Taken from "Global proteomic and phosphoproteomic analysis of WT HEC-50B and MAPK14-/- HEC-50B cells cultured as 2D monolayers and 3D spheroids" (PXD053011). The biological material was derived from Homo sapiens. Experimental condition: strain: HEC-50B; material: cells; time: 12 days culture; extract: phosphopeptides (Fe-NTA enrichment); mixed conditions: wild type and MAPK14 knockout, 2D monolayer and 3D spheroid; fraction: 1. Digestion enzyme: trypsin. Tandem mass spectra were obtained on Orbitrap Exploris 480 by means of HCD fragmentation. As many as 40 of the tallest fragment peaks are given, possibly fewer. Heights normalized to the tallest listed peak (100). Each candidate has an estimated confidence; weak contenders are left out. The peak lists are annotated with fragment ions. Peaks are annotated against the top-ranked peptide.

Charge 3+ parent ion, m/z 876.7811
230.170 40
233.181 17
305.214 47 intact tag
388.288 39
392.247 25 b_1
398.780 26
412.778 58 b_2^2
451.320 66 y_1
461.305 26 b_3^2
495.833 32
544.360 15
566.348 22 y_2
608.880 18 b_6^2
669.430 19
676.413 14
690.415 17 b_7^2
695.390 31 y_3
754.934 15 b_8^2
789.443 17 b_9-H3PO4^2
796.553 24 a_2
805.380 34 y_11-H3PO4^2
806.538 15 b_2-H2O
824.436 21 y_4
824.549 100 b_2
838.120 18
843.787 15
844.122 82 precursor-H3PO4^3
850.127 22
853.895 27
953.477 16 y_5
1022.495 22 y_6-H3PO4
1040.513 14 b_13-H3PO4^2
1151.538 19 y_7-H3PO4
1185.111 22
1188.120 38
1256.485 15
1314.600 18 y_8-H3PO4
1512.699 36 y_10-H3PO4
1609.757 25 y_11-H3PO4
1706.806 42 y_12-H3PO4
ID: [TMTpro]-SK[TMTpro]PPPTYES[Phospho]EEEDK[TMTpro] - near certain, 99%
Mods: a TMTpro tag on the N-terminus, a TMTpro tag on K2, phosphorylation on S9 and a TMTpro tag on K14
Calculated monoisotopic mass: 2627.3189 Da
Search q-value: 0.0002
Protein match: Bromodomain-containing protein 4 (BRD4, O60885)
Position in protein: 593-606
Precursor neutral mass: 2627.321 Da
Order taken from the database: P4-T6